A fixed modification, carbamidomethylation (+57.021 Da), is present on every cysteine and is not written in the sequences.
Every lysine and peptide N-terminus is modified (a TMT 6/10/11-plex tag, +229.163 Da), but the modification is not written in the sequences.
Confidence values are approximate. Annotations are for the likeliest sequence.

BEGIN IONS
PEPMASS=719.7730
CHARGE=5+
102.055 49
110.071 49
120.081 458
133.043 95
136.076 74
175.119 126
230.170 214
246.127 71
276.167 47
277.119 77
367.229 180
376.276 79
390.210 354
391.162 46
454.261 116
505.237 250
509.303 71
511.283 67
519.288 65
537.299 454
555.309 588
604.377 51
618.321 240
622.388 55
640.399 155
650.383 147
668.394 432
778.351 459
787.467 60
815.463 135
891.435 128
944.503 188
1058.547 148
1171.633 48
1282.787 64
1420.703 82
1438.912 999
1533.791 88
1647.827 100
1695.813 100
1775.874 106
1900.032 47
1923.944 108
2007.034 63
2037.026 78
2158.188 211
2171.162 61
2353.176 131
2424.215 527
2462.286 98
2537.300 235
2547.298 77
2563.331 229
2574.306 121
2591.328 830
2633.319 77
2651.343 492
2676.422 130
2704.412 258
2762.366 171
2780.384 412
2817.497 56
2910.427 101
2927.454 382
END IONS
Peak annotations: y1 (175.119) | y2 (276.167) | y3 (390.210) | y4 (505.237) | y5 (618.321) | y6 (778.351) | y7 (891.435) | y13 (1695.813) | y17 (2353.176) | y18 (2424.215) | y19 (2537.300) | y20 (2651.343) | y21 (2780.384) | y22 (2927.454) | b1 (367.229) | b2 (454.261) | b3 (555.309) | b4 (668.394) | b5 (815.463) | b6 (944.503) | b7 (1058.547) | b8 (1171.633) | b13 (1900.032) | b15 (2171.162) | b17 (2462.286) | b18 (2591.328) | b19 (2704.412) | b20 (2817.497) | y20-H2O (2633.319) | y21-H2O (2762.366) | y22-NH3 (2910.427) | b3-H2O (537.299) | b4-H2O (650.383) | b18-NH3 (2574.306) | a4 (640.399) | a5 (787.467) | a18 (2563.331) | a19 (2676.422) | internal-FE (277.119) | internal-FEN (391.162) | imm E (102.055) | imm H (110.071) | imm F (120.081) | imm C(cam) (133.043) | imm Y (136.076) | cleaved tag (230.170)
Possible peptides:
1. HSTIFENLANKADRDQYELLCLDNTR [0.99]
Matched intensity: 80%; Bonds covered: 20 of 25; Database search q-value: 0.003; Protein: Serotransferrin (TF, P02787); Position in protein: 226-251; Organism: Homo sapiens; Neutral mass: 3593.829 Da; Stretches of unproven order: N10-D13, R14-D15, Q16-Y17

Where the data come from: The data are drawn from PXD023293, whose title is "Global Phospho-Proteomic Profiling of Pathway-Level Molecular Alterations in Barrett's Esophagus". The sample originates from Homo sapiens. Enzyme: trypsin. Mass spectrometer: Q Exactive HF-X. Charge deconvolution was applied to those fragments whose charge was readable.